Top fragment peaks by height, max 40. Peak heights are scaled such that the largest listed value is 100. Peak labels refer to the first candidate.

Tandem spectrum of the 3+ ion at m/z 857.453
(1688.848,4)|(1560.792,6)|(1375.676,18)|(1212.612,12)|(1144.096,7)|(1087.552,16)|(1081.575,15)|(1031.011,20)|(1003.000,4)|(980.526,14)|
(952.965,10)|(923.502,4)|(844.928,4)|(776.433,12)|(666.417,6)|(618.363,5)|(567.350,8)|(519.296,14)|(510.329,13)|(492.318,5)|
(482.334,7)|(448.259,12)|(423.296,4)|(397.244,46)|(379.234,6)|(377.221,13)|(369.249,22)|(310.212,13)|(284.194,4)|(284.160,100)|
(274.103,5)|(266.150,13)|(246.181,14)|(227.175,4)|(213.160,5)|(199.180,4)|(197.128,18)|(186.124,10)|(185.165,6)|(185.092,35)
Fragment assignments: 246.181 -> y2; 377.221 -> y3; 448.259 -> y4; 519.296 -> y5; 618.363 -> y6; 776.433 -> y8; 923.502 -> y9; 980.526 -> y10; 1081.575 -> y11; 1212.612 -> y12; 1375.676 -> y13; 1560.792 -> y15; 1688.848 -> y17; 844.928 -> y17++; 952.965 -> y19++; 1031.011 -> y21++; 1087.552 -> y22++; 1144.096 -> y23++; 185.092 -> b2; 284.160 -> b3; 397.244 -> b4; 510.329 -> b5; 567.350 -> b6; 666.417 -> b7; 266.150 -> b3-H2O; 379.234 -> b4-H2O; 492.318 -> b5-H2O; 369.249 -> a4; 482.334 -> a5; 185.165 -> int(VI-CO); 186.124 -> int(GK); 197.128 -> int(PV); 199.180 -> int(IL-CO); 213.160 -> int(VI); 227.175 -> int(IL); 274.103 -> int(SEG); 310.212 -> int(PVI); 423.296 -> int(PVIL)
First choice: SPVILGVSEGAGKYMTGFGTVAAMVK (confidence 99%)
PTMs: none
Chemical formula: C115H188N28O34S2
Calculated monoisotopic mass: 2569.3284 Da
Matched intensity: 98%
Cleavages seen: 19 of 25
Source protein: Fructose-1,6-bisphosphate aldolase, class II (fba, C7G5D8)
Taxon: Roseburia intestinalis

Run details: Sample source (organism): Roseburia intestinalis L1-82. Mid-exponential cultures; bead-beating lysis, TCA precipitation, SDS-PAGE cut into five slices, in-gel tryptic digestion, C18 ZipTip desalting; nanoLC-MS/MS on Q Exactive; MaxQuant label-free quantification. The sample: strain: L1-82; genome: PRJNA30005; medium: YCFA with 0.5% glucose; time: mid-exponential phase. The peptides come from proteins digested with trypsin. Which instrument and fragmentation? Q Exactive and HCD.